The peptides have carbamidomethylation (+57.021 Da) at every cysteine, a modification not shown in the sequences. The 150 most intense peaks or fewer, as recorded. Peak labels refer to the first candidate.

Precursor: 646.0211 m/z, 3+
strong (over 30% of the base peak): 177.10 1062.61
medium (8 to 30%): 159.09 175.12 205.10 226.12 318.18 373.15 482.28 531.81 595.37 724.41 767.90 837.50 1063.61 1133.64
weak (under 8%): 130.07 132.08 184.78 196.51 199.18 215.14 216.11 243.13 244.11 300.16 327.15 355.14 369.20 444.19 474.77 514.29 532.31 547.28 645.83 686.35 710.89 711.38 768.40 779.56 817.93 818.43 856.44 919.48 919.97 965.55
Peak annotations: y1 (175.12), y3 (369.20), y4 (482.28), y5 (595.37), y6 (724.41), y7 (837.50), y8 (965.55), y9 (1062.61), y9²⁺ (531.81), y10 (1133.64), b2 (205.10), b3 (318.18), y8-NH3²⁺ (474.77), b8-H2O (856.44), a2 (177.10), int IE-CO (215.14), int GW-CO (216.11), int PQ (226.12), int IE (243.13), int GW (244.11), int IEG (300.16), int EGW-H2O (355.14), int EGW (373.15), int EGWA (444.19), imm. W (159.09), y9²⁺ 13C (532.31), y9 13C (1063.61)
Top candidate: GFLIEGWAPQLEILGHR
Conf.: confident, 99%
PTMs: none
Elemental formula: C91H138N24O23
Share of listed intensity explained: 82%
Protein's organism: Cajanus cajan

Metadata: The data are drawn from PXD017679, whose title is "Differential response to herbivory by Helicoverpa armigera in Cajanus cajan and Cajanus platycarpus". The sample was taken from Cajanus cajan. The sample: material: leaf. Protein cleavage by trypsin. Measurements were performed with Q Exactive HF as the instrument.